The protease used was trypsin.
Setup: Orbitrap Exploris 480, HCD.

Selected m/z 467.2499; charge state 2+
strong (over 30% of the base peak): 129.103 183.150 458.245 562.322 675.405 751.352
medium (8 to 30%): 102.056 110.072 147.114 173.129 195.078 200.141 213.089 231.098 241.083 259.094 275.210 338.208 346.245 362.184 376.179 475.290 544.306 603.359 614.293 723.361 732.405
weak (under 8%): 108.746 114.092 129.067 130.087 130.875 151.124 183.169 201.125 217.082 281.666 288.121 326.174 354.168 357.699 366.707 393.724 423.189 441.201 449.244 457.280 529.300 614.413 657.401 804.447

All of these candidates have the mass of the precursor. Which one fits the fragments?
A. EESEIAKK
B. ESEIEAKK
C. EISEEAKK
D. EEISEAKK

(D)
b and y ions matched in the spectrum: 7 for A, 6 for B, 5 for C and 10 for D.

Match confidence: almost certain, 99%
Labelled peaks: 562.322 = y5, 458.245 = parent-H2O++, 675.405 = y6, 129.103 = y1-H2O, 259.094 = b2, 231.098 = a2, 173.129 = internal-IS-CO, 147.114 = y1, 346.245 = y3, 241.083 = b2-H2O, 338.208 = y6++, 475.290 = y4, 200.141 = internal-AK, 275.210 = y2, 102.056 = a1, 544.306 = y5-H2O, 441.201 = b4-H2O, 201.125 = internal-IS, 457.280 = y4-H2O, 281.666 = y5++, 354.168 = b3-H2O, 130.087 = y1-NH3, 804.447 = y7, 288.121 = internal-SEA, 393.724 = y7-H2O++, 217.082 = internal-SE, 657.401 = y6-H2O